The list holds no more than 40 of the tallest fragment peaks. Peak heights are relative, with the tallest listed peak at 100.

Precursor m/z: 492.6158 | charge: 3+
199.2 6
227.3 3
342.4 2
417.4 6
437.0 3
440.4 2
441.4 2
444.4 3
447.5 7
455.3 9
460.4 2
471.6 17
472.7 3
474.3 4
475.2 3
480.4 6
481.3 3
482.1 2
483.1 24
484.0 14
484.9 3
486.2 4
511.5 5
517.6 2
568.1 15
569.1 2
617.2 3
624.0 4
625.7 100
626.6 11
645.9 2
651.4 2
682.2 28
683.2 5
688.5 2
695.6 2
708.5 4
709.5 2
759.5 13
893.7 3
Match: ILDIKPEQVHQR
Confidence: confident
Alternatives: none
Chemical formula: C65H110N20O19
Error: -0.0 ppm
Intensity explained: 54%
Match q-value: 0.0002
Measured neutral mass: 1474.826 Da
Residues the ladder does not order: P6-V9, H10-R12
Fragment ions:
440.4  y3 +HQR
893.7  y7
447.5  y7(2+)
511.5  y8(2+) +K
568.1  y9(2+) +I
625.7  y10(2+) +D
682.2  y11(2+) +L
227.3  b2 +IL
342.4  b3 +D
455.3  b4 +I
199.2  a2

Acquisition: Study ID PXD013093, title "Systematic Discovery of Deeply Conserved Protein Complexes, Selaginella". Biological source: Selaginella moellendorffii. The sample: run type: fraction series; material: green tissue; extract: native protein extract, size exclusion chromatography; fraction: SEC fraction 12. The protein sample was treated with trypsin for digestion. Which instrument? Orbitrap Fusion Lumos. Expect fragment mass errors of up to 0.5 m/z.